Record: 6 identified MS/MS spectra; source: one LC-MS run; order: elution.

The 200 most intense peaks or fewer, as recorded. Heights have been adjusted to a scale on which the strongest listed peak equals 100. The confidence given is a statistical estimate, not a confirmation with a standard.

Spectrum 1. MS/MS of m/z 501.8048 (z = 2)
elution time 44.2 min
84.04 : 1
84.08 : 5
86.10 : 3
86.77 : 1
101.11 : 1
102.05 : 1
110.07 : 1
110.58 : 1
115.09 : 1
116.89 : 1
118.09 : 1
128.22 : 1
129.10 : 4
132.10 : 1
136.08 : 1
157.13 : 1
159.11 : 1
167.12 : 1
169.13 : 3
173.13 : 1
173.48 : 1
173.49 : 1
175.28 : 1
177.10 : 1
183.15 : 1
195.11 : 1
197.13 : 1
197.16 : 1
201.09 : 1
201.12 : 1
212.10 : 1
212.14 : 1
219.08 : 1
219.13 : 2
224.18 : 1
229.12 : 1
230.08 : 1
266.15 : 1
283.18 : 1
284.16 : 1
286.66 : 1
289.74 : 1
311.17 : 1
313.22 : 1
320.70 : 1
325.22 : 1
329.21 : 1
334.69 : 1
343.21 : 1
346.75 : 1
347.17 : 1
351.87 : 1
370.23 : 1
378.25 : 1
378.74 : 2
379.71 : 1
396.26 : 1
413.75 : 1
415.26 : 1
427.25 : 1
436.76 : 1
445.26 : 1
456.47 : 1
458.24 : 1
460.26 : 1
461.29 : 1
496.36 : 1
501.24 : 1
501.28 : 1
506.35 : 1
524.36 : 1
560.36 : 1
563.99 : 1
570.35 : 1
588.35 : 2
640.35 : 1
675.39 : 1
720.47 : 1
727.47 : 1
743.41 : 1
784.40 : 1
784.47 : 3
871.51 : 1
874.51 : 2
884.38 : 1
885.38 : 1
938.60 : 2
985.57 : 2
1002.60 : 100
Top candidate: KM[+15.9949]AKIPVSL [fairly high]
Mass error: +0.7 ppm; Protein match: Transcription factor Gibbin (AHDC1, Q5TGY3)
Ions assigned:
Imm-K-NH3: 84.08
Imm-L/I: 86.10
a1: 101.11
y1: 132.10
y2-H2O: 201.12
b2-CH4SO: 212.14
y2: 219.13
b3-CH4SO: 283.18
b6-NH3++: 334.69
b6++: 343.21
b3: 347.17
y4: 415.26
b8-H2O++: 427.25
b5-CH4SO: 524.36
a5: 560.36
b5-H2O: 570.35
b5: 588.35
b7-CH4SO: 720.47
y7: 727.47
b7: 784.47
b8: 871.51
y8: 874.51
parent: 1002.60

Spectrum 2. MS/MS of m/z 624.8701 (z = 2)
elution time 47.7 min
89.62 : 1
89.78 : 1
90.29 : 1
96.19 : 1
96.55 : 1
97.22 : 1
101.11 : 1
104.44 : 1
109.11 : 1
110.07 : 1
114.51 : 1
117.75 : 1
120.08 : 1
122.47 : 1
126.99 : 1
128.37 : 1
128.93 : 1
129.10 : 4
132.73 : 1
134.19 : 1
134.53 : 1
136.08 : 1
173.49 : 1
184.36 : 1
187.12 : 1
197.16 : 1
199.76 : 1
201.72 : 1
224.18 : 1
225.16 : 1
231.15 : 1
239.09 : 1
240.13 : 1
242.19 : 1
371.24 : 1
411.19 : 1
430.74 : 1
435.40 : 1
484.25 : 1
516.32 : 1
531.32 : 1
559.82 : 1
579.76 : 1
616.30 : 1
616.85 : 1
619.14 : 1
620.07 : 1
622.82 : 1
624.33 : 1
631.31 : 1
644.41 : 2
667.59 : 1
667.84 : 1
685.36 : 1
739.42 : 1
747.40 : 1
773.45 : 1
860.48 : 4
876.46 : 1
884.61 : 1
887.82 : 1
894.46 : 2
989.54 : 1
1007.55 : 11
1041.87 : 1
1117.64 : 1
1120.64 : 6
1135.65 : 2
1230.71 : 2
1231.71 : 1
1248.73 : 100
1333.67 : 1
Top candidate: KLFSEKRVEL [high]
Mass error: +1.5 ppm; Protein match: DNA replication licensing factor MCM4 (MCM4, P33991)
Ions assigned:
a1: 101.11
Imm-F: 120.08
b2-H2O: 224.18
b2-NH3: 225.16
b2: 242.19
b3-H2O: 371.24
y7++: 430.74
y4: 516.32
y5: 644.41
y6: 773.45
y7: 860.48
y8-H2O: 989.54
y8: 1007.55
b9: 1117.64
y9: 1120.64
parent: 1248.73

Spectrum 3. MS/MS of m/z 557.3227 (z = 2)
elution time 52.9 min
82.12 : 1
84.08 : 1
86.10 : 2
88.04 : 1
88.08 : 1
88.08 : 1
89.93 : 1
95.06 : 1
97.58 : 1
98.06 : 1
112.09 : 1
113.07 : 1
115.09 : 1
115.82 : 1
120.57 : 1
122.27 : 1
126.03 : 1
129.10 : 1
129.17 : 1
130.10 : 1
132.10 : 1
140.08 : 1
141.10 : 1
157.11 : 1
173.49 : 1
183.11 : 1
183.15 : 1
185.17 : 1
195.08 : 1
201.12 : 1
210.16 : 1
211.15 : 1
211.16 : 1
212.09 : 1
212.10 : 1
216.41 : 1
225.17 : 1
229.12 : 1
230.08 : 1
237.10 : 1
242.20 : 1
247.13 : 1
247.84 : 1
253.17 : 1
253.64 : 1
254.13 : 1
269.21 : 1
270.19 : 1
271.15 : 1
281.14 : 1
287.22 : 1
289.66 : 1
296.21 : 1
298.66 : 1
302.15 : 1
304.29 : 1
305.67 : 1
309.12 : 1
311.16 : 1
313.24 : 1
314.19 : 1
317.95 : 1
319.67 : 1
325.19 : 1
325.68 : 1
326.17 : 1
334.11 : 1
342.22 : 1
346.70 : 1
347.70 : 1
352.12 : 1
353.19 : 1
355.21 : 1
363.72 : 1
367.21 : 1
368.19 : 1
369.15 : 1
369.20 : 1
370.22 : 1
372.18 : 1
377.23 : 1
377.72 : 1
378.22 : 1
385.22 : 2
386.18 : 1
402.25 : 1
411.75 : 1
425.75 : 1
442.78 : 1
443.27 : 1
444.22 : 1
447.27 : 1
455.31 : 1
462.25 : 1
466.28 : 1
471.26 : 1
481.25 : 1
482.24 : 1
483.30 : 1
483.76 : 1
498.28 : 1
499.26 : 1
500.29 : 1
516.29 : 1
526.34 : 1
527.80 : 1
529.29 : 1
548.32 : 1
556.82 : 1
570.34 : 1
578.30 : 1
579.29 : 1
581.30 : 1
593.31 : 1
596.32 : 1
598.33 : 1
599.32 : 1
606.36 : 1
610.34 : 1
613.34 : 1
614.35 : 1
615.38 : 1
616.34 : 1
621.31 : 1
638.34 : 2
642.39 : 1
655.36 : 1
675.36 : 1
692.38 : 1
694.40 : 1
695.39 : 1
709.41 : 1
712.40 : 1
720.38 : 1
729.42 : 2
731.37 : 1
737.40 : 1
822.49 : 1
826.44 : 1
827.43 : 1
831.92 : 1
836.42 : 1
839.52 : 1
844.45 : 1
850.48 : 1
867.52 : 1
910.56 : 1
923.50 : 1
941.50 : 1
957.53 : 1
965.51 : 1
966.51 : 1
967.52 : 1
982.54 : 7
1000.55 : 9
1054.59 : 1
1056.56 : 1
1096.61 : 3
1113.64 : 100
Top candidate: RLDNRVIDL [fairly high]
Mass error: +0.6 ppm; Protein match: Aspartate--tRNA ligase, cytoplasmic (DARS1, P14868)
Ions assigned:
Imm-L/I: 86.10
Imm-D: 88.04
Imm-R-NH3: 112.09
y1: 132.10
y2-H2O: 229.12
a2: 242.20
y2: 247.13
b2-NH3: 253.17
b2: 270.19
b5-NH3++: 319.67
b3-H2O: 367.21
b3-NH3: 368.19
b6-NH3++: 369.20
b6++: 377.72
b6++ isotope: 378.22
b3: 385.22
b7-NH3++: 425.75
b4-H2O: 481.25
b4-NH3: 482.24
b4: 499.26
parent-H2O++: 548.32
y5: 615.38
b5-NH3: 638.34
b5: 655.36
y6-NH3: 712.40
y6: 729.42
b6-NH3: 737.40
y7-H2O: 826.44
a7: 839.52
y7: 844.45
b7-NH3: 850.48
b7: 867.52
y8: 957.53
b8-NH3: 965.51
b8-NH3 isotope: 966.51
b8: 982.54
parent: 1113.64

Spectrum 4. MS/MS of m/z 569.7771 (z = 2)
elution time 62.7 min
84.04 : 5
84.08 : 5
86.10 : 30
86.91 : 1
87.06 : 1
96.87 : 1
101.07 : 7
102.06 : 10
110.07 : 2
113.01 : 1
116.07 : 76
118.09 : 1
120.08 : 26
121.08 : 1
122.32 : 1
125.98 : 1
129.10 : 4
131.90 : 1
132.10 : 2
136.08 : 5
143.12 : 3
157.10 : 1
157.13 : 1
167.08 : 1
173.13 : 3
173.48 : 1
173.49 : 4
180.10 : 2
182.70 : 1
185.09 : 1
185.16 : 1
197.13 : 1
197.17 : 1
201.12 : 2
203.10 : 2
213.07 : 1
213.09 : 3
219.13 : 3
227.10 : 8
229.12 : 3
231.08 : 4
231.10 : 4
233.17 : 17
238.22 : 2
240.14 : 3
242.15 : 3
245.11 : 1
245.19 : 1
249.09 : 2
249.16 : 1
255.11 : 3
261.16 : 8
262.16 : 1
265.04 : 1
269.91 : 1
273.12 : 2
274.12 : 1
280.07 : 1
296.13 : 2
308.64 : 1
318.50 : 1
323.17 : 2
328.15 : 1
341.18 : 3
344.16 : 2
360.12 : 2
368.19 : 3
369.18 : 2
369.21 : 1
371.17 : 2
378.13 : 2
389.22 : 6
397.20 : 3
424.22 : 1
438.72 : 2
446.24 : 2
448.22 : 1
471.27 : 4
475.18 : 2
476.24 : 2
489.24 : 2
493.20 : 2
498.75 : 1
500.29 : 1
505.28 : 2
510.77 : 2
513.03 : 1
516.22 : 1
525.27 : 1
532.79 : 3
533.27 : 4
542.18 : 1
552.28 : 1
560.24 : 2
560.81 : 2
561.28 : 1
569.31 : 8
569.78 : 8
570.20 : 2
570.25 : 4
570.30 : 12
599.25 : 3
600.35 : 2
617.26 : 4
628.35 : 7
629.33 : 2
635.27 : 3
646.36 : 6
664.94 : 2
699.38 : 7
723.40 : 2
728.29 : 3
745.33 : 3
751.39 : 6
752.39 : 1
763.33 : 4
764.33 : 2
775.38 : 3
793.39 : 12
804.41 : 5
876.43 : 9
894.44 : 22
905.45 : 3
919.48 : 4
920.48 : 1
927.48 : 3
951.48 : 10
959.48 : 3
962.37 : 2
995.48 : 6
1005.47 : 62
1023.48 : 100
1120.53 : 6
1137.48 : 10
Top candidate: FLQGSIM[+15.9949]TEP [high]
Mass error: +1.8 ppm; Protein match: Peroxisomal acyl-coenzyme A oxidase 1 (ACOX1, Q15067)
Ions assigned:
Imm-E-H2O: 84.04
Imm-L/I: 86.10
Imm-Q: 101.07
Imm-E: 102.06
y1: 116.07
Imm-F: 120.08
Imm-F isotope: 121.08
int SI-CO: 173.13
int SI: 201.12
int TE-CO: 203.10
int TE-H2O: 213.09
y2-H2O: 227.10
int M[+15.9949]T-H2O: 231.08
int TE: 231.10
a2: 233.17
int LQ: 242.15
y2: 245.11
int M[+15.9949]T: 249.09
int QGS-H2O: 255.11
b2: 261.16
b2 isotope: 262.16
int QGS: 273.12
y3-H2O: 328.15
int M[+15.9949]TE-H2O: 360.12
int M[+15.9949]TE: 378.13
b3: 389.22
b4: 446.24
y4-H2O: 475.18
y4: 493.20
a5: 505.28
b5: 533.27
b6-H2O: 628.35
b6-NH3: 629.33
b6: 646.36
b7-H2O: 775.38
b7: 793.39
b8-H2O: 876.43
b8: 894.44
y9-CH4SO: 927.48
b9-CH4SO: 959.48
a9: 995.48
b9-H2O: 1005.47
b9: 1023.48

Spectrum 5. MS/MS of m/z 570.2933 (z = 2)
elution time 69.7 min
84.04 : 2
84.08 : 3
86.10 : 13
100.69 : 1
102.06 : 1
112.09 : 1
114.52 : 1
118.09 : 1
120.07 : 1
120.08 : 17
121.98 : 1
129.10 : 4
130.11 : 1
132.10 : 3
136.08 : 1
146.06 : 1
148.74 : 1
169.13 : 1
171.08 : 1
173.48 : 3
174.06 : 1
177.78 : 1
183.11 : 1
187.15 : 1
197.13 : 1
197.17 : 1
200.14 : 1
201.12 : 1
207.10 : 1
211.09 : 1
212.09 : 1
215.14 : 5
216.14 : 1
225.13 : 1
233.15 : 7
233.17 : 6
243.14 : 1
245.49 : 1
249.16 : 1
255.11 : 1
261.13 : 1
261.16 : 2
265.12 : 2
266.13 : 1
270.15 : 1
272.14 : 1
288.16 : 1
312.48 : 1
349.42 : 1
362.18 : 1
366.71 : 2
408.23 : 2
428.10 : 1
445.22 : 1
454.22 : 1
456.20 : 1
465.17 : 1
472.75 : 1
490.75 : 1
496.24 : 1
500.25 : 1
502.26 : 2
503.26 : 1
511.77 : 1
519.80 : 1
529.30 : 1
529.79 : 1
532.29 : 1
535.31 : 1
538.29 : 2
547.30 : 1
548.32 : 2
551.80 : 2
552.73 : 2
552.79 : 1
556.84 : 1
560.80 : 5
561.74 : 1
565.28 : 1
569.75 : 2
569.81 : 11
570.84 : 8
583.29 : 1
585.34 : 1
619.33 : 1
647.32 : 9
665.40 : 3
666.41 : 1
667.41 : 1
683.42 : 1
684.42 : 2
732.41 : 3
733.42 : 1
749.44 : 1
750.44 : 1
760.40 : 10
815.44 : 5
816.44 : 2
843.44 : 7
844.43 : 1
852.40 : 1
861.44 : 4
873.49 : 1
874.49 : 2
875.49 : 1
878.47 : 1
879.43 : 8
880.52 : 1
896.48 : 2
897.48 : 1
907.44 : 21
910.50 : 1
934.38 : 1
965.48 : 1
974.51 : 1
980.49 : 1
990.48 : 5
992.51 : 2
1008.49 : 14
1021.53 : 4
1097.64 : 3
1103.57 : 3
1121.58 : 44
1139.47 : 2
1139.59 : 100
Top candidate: FLDRDLM[+15.9949]TL [high]
Mass error: +2.5 ppm; Protein match: Ferrochelatase, mitochondrial (FECH, P22830)
Ions assigned:
Imm-L/I: 86.10
Imm-R-NH3: 112.09
Imm-F: 120.08
y1: 132.10
y2-H2O: 215.14
y2-H2O isotope: 216.14
y2: 233.15
a2: 233.17
b2: 261.16
y3-H2O: 362.18
b7-H2O++: 445.22
b7++: 454.22
int LDRD: 500.25
b4: 532.29
parent-CH4SO++: 538.29
a5: 619.33
b5: 647.32
a6: 732.41
a6 isotope: 733.42
b6: 760.40
b7-CH4SO: 843.44
y7: 879.43
b7: 907.44
y8-H2O: 974.51
a8: 980.49
b8-H2O: 990.48
y8: 992.51
b8: 1008.49
parent: 1139.59

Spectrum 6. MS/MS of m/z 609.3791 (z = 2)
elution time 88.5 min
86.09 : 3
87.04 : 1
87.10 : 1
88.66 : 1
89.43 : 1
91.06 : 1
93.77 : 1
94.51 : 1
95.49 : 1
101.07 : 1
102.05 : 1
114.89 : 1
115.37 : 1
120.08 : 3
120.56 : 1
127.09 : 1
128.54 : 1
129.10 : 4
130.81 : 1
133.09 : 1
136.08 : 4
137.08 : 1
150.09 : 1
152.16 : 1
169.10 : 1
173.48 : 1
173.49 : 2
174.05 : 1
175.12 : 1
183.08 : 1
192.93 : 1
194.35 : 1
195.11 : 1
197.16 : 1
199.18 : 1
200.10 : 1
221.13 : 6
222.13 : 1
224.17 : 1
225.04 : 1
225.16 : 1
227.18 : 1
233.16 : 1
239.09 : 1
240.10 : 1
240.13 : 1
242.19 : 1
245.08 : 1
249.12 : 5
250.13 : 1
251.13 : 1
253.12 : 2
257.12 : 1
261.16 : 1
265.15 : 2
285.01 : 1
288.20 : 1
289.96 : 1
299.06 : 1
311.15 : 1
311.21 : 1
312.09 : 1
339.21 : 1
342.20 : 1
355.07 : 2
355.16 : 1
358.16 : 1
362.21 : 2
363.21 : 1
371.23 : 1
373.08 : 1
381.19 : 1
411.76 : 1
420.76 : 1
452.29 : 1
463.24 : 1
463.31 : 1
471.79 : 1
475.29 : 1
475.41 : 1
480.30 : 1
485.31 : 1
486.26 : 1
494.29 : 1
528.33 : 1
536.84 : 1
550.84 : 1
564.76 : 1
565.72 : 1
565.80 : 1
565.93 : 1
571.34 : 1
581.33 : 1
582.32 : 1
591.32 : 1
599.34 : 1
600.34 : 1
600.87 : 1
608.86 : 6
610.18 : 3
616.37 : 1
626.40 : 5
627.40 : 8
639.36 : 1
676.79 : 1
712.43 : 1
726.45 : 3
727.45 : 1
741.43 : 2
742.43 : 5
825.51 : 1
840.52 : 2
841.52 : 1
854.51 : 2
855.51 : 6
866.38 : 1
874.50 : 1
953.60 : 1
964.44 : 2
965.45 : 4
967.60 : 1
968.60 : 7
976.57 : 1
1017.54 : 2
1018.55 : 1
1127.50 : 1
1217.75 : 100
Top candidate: KLEDLKLLFV [fairly high]
Mass error: +0.4 ppm; Protein match: Mediator of RNA polymerase II transcription subunit 7 (MED7, O43513)
Ions assigned:
Imm-L/I: 86.09
Imm-L/I isotope: 87.10
Imm-E: 102.05
Imm-F: 120.08
b2-H2O: 224.17
b2-NH3: 225.16
b2: 242.19
y2: 265.15
b3: 371.23
b7-H2O++: 411.76
b7++: 420.76
b4: 486.26
b9++: 550.84
a5: 571.34
b5-H2O: 581.33
b5-NH3: 582.32
b5: 599.34
parent-NH3++: 600.87
b7: 840.52
b7 isotope: 841.52
b8: 953.60
y8: 976.57
parent: 1217.75

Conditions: Source organism: Homo sapiens. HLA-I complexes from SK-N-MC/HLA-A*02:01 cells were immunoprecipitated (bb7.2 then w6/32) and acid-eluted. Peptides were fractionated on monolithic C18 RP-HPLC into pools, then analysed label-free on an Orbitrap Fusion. Experimental condition: run type: fraction series; strain: SK-N-MC expressing HLA-A*02:01; material: cells; health: Ewing sarcoma; treatment: untreated; extract: HLA class I peptides (bb7.2 immunoprecipitation); fraction: 1. Proteolytic digestion was not part of the sample preparation. Note that the instrument was Orbitrap Fusion.